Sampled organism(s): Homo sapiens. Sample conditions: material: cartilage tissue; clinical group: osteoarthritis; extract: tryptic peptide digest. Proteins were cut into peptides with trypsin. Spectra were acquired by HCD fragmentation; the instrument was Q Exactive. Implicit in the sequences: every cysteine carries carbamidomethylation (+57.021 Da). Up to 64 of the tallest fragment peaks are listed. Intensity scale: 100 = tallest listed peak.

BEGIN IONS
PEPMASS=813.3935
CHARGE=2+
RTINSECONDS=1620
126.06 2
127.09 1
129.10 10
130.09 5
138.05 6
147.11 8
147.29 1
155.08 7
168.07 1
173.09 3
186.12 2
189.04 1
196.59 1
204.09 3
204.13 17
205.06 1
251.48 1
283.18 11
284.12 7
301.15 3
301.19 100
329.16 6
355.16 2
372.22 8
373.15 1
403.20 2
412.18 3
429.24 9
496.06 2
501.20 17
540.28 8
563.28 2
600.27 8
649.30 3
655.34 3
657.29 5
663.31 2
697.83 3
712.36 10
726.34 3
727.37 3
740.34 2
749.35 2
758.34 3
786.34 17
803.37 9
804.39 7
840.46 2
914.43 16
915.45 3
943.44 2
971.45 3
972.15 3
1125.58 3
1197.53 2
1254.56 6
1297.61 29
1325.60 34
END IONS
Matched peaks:
127.09	internal GP-CO
129.10	y1-H2O
130.09	y1-NH3
147.11	y1
155.08	internal GP
186.12	y2-H2O
204.13	y2
283.18	y3-H2O
284.12	internal GPE
301.19	y3
329.16	b3
355.16	internal PEGA
372.22	y4
429.24	y5
501.20	b5
540.28	y6-H2O
600.27	b6
655.34	y7
657.29	b7
663.31	b14++
712.36	y8
727.37	y15++
740.34	b16++
758.34	a8
786.34	b8
804.39	parent-H2O++
840.46	y9
914.43	b9
971.45	b10
1125.58	y12
1197.53	b12
1254.56	b13
1297.61	a14
1325.60	b14
Peptide: GDRGDVGEKGPEGAPGK
ID confidence: high, 99%
Molecular formula: C66H108N22O26; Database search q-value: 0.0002; Protein: Collagen alpha-1(II) chain (COL2A1, P02458); Position in protein: 765-781; Organism: Homo sapiens; Measured neutral mass: 1624.772 Da; Residues whose order the peaks leave open: G1-D2, G4-D5, P11-E12